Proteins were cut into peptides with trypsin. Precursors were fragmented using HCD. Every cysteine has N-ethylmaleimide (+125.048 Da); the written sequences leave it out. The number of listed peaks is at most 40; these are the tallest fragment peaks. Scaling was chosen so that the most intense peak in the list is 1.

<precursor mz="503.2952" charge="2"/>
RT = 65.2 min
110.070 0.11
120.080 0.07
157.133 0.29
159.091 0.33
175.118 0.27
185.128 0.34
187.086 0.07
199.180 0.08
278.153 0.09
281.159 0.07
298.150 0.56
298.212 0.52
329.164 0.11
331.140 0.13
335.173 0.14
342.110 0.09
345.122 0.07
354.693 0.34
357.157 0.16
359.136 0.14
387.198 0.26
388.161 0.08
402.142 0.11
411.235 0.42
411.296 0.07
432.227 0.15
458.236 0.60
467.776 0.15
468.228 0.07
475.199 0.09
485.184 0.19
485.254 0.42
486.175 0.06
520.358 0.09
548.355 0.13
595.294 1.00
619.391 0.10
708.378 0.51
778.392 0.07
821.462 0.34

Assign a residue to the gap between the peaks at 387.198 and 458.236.
The residue matching the gap of 71.038 is alanine (A), residue mass 71.037.

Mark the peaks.
110.070,immonium H
157.133,a(2)
175.118,y(1)
185.128,b(2)
298.150,y(5)++
298.212,b(3)
354.693,y(6)++
387.198,y(3)
411.235,y(7)++
411.296,b(4)
458.236,y(4)
467.776,y(8)++
520.358,a(5)
548.355,b(5)
595.294,y(5)
619.391,b(6)
708.378,y(6)
821.462,y(7)

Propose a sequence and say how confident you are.
ALLLHAPDR
Confidence: 99%